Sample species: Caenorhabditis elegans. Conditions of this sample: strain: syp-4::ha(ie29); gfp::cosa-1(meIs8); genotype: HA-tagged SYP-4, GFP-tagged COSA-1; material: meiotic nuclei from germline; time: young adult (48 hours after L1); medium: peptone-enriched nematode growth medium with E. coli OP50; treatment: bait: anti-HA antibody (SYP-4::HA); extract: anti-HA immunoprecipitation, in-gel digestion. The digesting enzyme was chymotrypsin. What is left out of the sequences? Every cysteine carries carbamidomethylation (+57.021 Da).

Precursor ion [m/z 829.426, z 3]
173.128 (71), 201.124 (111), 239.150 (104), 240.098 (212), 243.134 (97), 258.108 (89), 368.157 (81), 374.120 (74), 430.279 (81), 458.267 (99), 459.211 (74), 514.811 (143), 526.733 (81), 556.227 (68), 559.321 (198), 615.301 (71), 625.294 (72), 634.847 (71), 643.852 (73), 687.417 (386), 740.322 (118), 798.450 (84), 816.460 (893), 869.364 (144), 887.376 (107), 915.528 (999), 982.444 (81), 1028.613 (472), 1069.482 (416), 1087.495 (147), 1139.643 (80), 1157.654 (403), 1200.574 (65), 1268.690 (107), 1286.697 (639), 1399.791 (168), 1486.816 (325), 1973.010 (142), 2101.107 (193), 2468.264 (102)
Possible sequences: {"EQQKEDEISIEELVEKERAAL": "high"}
Mods: none
Elemental formula: C105H176N28O41
Monoisotopic mass: 2485.2548 Da
Cleavages seen: 14 of 20
Protein match: Zinc finger CCCH domain-containing protein 15 homolog (F27D4.4, Q93618)
Position in protein: 212-232
Neutral mass: 2485.256 Da
Termini: one end was not made by the enzyme
Residues whose order the peaks leave open: E1-Q2, E5-E7, R18-L21
Fragment annotation:
mz,ion
173.128,int. IS-CO
201.124,int. IS
240.098,b2-H2O
243.134,int. EI
258.108,b2
368.157,b3-H2O
374.120,int. EDE
430.279,y4
458.267,y8^2
459.211,int. SIEE
514.811,y9^2
559.321,y5
625.294,b5-H2O
634.847,y11-H2O^2
643.852,y11^2
687.417,y6
740.322,b6-H2O
798.450,y7-H2O
816.460,y7
869.364,b7-H2O
887.376,b7
915.528,y8
982.444,b8-H2O
1028.613,y9
1069.482,b9-H2O
1087.495,b9
1139.643,y10-H2O
1157.654,y10
1200.574,b10
1268.690,y11-H2O
1286.697,y11
1399.791,y12
1486.816,y13
1973.010,y17
2101.107,y18